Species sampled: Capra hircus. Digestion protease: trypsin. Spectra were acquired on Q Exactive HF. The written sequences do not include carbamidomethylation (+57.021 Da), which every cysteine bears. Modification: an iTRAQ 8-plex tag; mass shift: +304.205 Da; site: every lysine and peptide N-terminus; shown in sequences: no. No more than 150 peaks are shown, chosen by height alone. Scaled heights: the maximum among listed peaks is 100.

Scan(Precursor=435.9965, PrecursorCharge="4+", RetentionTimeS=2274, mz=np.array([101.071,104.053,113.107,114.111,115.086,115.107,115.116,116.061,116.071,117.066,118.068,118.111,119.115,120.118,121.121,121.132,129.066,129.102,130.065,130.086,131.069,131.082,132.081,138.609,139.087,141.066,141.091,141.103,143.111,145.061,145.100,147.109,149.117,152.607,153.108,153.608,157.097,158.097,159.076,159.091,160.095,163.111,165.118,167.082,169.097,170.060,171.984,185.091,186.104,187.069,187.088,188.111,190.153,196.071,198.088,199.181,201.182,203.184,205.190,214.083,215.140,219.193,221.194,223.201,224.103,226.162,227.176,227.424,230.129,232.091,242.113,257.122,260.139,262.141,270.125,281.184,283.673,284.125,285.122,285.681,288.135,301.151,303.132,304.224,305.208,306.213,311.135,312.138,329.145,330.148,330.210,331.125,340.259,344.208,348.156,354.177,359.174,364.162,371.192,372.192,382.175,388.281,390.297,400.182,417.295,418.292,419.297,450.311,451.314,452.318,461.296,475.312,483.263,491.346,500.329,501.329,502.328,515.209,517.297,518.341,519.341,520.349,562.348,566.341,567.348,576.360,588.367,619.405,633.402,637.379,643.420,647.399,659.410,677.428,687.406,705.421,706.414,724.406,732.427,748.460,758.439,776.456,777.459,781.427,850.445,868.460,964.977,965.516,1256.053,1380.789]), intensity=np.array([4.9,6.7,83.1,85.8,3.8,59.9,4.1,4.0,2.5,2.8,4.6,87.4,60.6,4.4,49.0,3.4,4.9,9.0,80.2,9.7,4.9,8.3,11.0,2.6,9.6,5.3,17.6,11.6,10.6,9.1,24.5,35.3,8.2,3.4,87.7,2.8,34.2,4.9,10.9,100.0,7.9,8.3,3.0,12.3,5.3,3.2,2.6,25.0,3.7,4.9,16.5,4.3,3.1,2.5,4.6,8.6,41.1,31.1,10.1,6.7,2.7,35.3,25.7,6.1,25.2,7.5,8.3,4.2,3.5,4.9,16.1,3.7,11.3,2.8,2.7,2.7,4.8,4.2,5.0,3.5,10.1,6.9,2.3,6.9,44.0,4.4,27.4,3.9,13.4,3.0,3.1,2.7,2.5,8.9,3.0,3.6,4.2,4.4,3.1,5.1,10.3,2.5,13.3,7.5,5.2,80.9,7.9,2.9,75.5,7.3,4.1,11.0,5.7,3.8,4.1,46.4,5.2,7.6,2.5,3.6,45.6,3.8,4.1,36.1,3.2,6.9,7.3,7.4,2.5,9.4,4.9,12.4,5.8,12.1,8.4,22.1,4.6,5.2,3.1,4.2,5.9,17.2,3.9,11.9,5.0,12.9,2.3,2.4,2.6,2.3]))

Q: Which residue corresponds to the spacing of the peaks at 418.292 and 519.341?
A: The gap amounts to 101.049; the matching residue is threonine (T) at residue mass 101.048.

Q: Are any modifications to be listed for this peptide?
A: No modification to report.

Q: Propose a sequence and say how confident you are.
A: {"ITWAPSGSADK": "confident"}

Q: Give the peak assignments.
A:
159.091: immonium W
118.111: reporter ion
114.111: reporter ion
113.107: reporter ion
418.292: b1
451.314: y1
119.115: reporter ion
115.107: reporter ion
121.121: reporter ion
501.329: b2-H2O
519.341: b2
305.208: tag ion
566.341: y2
224.103: PSG-H2O internal
705.421: b3
776.456: b4
242.113: PSG internal
329.145: PSGS internal
390.297: a1
868.460: y6
677.428: a3
781.427: y5
637.379: y3
687.406: b3-H2O
419.297: b1 isotope
160.095: immonium W isotope
515.209: PSGSAD internal
400.182: PSGSA internal
226.162: y1++
452.318: y1 isotope
214.083: SGS-H2O internal
758.439: b4-H2O
483.263: y7++
724.406: y4
502.328: b2-H2O isotope
850.445: y6-H2O
232.091: SGS internal
283.673: y2++
120.118: reporter ion
306.213: tag ion isotope
748.460: a4
115.116: reporter ion
777.459: b4 isotope
520.349: b2 isotope
491.346: a2
567.348: y2 isotope
330.148: PSGS internal isotope
331.125: GSAD internal
965.516: y7

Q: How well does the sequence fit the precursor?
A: Referenced to the computed m/z of 435.9990, the error is -5.7 ppm.